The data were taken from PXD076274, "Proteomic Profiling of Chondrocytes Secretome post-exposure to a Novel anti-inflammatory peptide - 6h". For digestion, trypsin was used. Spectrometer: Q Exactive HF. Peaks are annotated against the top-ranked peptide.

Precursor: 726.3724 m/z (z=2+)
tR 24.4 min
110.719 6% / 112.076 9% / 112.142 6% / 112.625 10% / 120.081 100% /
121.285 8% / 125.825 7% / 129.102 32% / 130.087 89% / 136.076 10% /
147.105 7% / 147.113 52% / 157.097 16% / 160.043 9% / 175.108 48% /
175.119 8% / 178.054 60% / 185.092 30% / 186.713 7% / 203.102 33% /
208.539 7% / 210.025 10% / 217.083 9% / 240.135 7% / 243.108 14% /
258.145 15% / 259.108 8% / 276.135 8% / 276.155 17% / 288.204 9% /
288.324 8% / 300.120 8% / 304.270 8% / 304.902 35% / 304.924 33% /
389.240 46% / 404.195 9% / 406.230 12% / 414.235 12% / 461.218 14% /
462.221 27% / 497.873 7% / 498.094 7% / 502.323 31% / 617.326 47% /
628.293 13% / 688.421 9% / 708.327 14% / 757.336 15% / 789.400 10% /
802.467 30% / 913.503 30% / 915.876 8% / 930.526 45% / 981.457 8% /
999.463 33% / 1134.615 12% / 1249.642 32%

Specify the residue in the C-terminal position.
It is lysine (K).

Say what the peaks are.
mz,ion
147.113,y1 +K
276.155,y2 +E
389.240,y3 +L
502.323,y4 +I
688.421,y6 +SV
802.467,y7 +N
930.526,y8 +Q
1134.615,y10 +GF
1249.642,y11 +D
203.102,b2 +TT
129.102,y1-H2O
130.087,y1-NH3
258.145,y2-H2O
913.503,y8-NH3
185.092,b2-H2O
300.120,b3-H2O
175.108,a2
217.083,internal-TD
243.108,internal-QN
276.135,internal-FQ
414.235,internal-NSVI
120.081,F immonium

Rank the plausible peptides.
TTDGFQNSVILEK
Match confidence: near certain, 99%
Other possibilities: n/a